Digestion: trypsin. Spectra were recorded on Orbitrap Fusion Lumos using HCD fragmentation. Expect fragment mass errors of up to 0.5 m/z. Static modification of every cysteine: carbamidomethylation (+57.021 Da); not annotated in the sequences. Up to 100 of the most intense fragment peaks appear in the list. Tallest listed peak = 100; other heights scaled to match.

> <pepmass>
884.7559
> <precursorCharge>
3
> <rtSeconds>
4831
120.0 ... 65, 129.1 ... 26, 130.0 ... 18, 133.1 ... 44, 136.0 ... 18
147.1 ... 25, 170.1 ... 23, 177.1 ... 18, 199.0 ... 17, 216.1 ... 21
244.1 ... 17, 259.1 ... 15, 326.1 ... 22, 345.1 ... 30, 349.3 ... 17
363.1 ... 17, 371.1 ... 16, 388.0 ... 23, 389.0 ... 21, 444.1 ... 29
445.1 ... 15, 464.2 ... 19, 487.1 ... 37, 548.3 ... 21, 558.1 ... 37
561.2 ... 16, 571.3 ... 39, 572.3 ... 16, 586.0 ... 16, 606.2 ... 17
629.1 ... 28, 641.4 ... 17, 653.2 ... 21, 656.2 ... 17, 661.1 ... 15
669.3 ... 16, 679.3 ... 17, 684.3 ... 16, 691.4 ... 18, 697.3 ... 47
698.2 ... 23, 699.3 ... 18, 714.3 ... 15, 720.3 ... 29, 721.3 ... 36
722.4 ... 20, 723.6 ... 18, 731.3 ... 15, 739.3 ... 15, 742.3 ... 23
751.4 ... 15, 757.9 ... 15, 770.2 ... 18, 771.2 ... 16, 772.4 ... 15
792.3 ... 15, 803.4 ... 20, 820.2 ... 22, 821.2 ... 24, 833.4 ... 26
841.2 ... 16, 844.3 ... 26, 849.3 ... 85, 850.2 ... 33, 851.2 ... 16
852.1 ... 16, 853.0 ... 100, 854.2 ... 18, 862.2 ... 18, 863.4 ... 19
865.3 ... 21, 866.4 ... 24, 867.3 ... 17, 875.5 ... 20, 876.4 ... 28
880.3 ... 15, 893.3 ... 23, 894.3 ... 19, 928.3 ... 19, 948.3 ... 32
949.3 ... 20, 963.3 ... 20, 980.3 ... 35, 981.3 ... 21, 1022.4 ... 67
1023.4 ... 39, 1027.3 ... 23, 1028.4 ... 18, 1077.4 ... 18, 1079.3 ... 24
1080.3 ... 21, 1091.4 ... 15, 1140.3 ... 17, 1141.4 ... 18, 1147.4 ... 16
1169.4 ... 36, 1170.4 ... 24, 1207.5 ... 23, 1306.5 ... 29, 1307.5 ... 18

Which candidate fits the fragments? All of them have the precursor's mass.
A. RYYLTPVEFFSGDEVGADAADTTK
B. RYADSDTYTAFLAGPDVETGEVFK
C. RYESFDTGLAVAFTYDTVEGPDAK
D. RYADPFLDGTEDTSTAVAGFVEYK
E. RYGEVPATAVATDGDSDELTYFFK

Choose A, RYYLTPVEFFSGDEVGADAADTTK. b and y ions matched in the spectrum: 17 for A, 6 for B, 10 for C, 4 for D and 5 for E.

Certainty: high, 99%
Annotated peaks:
- imm. F, 120.0
- imm. Y, 136.0
- y(1)+, 147.1
- b(5)++ or y(3)+, 349.3
- y(4)+, 464.2
- y(6)+, 606.2
- b(5)-H2O+, 679.3
- b(5)+, 697.3
- b(5)+ iso1, 698.2
- y(7)+, 721.3
- y(7)+ iso1, 722.4
- b(12)++, 731.3
- y(15)++, 742.3
- y(8)+, 792.3
- y(9)+, 849.3
- y(9)+ iso1, 850.2
- b(14)++, 853.0
- b(7)-NH3+, 876.4
- y(17)++, 880.3
- b(7)+ or b(15)-H2O++, 893.3
- y(10)+, 948.3
- y(10)+ iso1, 949.3
- b(8)+, 1022.4
- b(8)+ iso1, 1023.4
- y(11)+, 1077.4
- b(9)+, 1169.4
- b(9)+ iso1, 1170.4